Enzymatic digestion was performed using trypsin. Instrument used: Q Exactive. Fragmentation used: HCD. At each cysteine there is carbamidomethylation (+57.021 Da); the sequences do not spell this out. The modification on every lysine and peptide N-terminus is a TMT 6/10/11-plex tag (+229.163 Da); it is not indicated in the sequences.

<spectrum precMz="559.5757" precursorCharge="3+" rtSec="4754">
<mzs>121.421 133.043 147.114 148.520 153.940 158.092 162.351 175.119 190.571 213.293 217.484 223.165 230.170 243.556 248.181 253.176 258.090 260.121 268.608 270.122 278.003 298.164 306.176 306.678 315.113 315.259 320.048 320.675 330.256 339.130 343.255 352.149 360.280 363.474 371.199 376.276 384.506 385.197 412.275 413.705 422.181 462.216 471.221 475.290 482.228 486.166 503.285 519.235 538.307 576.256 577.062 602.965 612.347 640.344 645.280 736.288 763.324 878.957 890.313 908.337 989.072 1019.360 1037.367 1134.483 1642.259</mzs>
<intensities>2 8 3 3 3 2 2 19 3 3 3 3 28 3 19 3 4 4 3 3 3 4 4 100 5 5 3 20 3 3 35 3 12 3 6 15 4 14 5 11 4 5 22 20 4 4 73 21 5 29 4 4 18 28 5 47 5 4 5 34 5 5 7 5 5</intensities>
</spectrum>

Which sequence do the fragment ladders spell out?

The precursor ion at m/z 559.5757 carries charge 3+, so its neutral mass is 1675.705 Da.

From a start of water plus a proton (19.018), the y ions read from the C-terminal end:
y1 175.119: +156.101 = R
y3 422.181: +247.062 = a gap that could be C(+57.02) + S
y4 519.235: +97.054 = P
y5 576.256: +57.021 = G
y6 736.288: +160.032 = C(+57.02)
y8 908.337: +172.049 = a gap that could be D + G
Step from the last y ion to MH+: 768.38 = residues not identified by this step

b-ion series, N-terminus onward, starting at 1.007 (a proton):
b1 343.255: +342.248 = L/I with the terminal +229.16
b2 503.285: +160.030 = C(+57.02)
b3 640.344: +137.059 = H

The complement of y 908.337 lies 129.04 from b 640.344: E

These singly charged ions give only part of the sequence: LCHE<gap 172.049>CGP<gap 247.062>R. L = Leu or Ile.

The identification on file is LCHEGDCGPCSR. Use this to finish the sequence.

172.049 = GD (calculated 172.048)
247.062 = C[Carbamidomethyl]S (calculated 247.063)
The whole peptide comes to 1675.707 Da, against 1675.705 measured.

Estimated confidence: very strong
Matched peaks: 503.285: b2; 736.288: y6; 343.255: b1; 908.337: y8; 576.256: y5; 640.344: b3; 230.170: intact tag; 471.221: b6++; 519.235: y4; 320.675: b3++; 475.290: a2; 175.119: y1; 612.347: a3; 385.197: b4++; 413.705: b5++; 133.043: imm C(cam); 315.113: internal CGP; 1019.360: y9-H2O; 462.216: b6-H2O++; 315.259: a1; 422.181: y3; 258.090: internal PC; 260.121: y4++; 158.092: y1-NH3